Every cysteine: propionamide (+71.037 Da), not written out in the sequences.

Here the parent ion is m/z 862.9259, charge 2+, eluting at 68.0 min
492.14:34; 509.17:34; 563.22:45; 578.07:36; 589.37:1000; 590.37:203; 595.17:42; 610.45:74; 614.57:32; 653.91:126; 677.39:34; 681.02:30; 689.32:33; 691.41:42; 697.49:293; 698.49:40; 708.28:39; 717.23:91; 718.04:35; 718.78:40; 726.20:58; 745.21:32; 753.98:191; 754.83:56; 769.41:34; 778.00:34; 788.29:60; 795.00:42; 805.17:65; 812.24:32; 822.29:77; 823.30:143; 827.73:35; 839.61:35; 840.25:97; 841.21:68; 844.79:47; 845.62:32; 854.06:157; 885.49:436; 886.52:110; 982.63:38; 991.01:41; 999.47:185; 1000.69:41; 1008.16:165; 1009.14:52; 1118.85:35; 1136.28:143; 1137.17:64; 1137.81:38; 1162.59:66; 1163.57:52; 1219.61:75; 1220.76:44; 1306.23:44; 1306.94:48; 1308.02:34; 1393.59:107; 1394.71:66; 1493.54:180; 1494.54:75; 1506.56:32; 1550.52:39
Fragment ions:
ion	m/z
y4	492.14
b6	563.22
y5	589.37
y5 13C	590.37
y12^2	653.91
y13^2	697.49
b7-18	708.28
y6	717.23
y6 13C	718.04
b7	726.20
y14^2	753.98
y7	788.29
b8-18	822.29
b8-17	823.30
b8	840.25
b8 13C	841.21
precursor-18^2	854.06
y8	885.49
y8 13C	886.52
y9	999.47
b10	1008.16
b10 13C	1009.14
b11	1136.28
b11 13C	1137.17
y10	1162.59
y10 13C	1163.57
y11	1219.61
y11 13C	1220.76
y13	1393.59
y13 13C	1394.71
b14	1493.54
b14 13C	1494.54
y14	1506.56
Potential peptides:
* AFISSGYNPAKPMEGR - firm, 99%
Mods: none
Molecular formula: C76H117N21O23S
Theoretical neutral mass: 1723.8352 Da
Explained intensity: 79%
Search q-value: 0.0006
Order not shown by the fragments: A1-F2, M13-E14, G15-R16

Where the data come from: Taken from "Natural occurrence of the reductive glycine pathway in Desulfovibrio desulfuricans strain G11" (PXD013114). In terms of species, the sample is from Desulfovibrio falkowii. Conditions of this sample: strain: G11 (DSM 7057); material: cells; medium: heterotrophic (acetate/H2/CO2/sulphate); time: late exponential phase. Digestion: trypsin. Instrument used: LTQ Orbitrap. Fragmentation used: CID. The fragment scans are low resolution (about ±0.5 m/z).